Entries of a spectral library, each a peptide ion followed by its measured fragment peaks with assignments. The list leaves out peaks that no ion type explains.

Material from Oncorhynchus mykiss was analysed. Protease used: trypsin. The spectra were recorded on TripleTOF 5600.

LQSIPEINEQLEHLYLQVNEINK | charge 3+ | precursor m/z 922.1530
225.122	17	b2-NH3+
227.103	35	internal PE
242.149	75	b2+
244.091	11	internal NE
261.155	32	y2+
311.171	100	b3-H2O+
329.181	46	b3+
340.188	19	internal IPE
374.241	15	y3+
424.258	18	b4-H2O+
426.235	9	internal QSIP
471.223	9	internal QVNE
600.299	10	y5-NH3+
617.314	26	y5+
711.332	12	internal PEINEQ
716.397	16	y6+
827.441	11	y7-NH3+
844.458	18	y7+
935.479	10	y15++
957.532	19	y8+
992.522	8	y16++
1120.595	27	y9+
1233.708	10	y10+
1370.744	11	y11+
1499.809	9	y12+
2097.095	9	y17+
2323.185	89	y19+
2523.310	21	y21+
Reliability: 99%

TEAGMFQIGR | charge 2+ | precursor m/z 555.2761
203.102	41	a2+
231.094	18	b2+
473.281	26	y4+
620.347	38	y5+
751.401	33	y6+
808.425	29	y7+
862.434	9	y8-NH3+
879.453	100	y8+
1008.483	6	y9+
Reliability: 99%